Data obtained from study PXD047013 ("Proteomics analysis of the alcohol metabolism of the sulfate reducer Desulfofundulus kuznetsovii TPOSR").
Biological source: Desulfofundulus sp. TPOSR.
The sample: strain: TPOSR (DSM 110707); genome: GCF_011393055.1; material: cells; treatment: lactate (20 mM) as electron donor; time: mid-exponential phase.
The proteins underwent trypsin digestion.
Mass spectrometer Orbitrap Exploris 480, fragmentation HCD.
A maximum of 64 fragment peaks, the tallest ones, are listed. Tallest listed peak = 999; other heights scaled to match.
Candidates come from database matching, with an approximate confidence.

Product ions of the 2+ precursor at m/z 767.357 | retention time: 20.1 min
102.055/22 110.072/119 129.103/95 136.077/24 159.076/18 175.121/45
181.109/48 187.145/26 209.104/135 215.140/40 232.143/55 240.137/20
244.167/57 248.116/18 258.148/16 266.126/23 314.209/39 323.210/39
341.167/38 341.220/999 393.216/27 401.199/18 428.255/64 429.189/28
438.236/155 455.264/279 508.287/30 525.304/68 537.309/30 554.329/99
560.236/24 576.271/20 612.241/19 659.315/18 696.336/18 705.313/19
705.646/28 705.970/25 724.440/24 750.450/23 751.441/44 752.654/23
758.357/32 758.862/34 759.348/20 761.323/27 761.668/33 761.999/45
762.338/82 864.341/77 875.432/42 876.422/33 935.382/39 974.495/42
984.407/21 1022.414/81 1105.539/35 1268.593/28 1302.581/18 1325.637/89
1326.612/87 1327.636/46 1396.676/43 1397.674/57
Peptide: HAGYMVIGETQDGR
P(correct): 90%
Could also be: none
Bonds covered: 11 of 13; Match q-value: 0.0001; Measured neutral mass: 1532.699 Da; Order not fixed by the main ion series: T10-D12
Fragment matches:
175.121: y1
232.143: y2
576.271: y5
705.313: y6
762.338: y7
875.432: y8
974.495: y9
1105.539: y10
1268.593: y11
1325.637: y12
1396.676: y13
209.104: b2
266.126: b3
429.189: b4
560.236: b5
1302.581: b12
248.116: b3-18
181.109: a2
758.357: prec-18^2
758.862: prec-17^2
102.055: immonium E
110.072: immonium H
136.077: immonium Y
1397.674: y13 isotope